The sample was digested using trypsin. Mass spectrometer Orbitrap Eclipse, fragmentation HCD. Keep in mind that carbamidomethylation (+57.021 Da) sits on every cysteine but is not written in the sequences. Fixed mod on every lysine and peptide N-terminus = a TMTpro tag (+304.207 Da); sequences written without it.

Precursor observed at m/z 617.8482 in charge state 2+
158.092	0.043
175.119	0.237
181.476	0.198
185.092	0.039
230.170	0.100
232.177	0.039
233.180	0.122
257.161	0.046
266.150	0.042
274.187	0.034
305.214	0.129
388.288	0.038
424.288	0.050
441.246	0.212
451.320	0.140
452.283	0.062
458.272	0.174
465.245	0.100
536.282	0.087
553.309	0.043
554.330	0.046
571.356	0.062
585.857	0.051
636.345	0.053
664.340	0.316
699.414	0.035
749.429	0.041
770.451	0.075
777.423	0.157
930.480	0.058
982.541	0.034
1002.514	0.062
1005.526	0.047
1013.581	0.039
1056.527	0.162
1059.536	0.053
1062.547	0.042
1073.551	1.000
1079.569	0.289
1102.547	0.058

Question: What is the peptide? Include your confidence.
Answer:
- CAQLPSVR - 99%

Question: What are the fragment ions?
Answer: 158.092 y1-NH3; 175.119 y1; 257.161 y2-NH3; 274.187 y2; 305.214 tag ion; 441.246 y4-NH3; 458.272 y4; 465.245 b1; 536.282 b2; 554.330 y5-NH3; 571.356 y5; 636.345 a3; 664.340 b3; 699.414 y6; 749.429 a4; 770.451 y7; 777.423 b4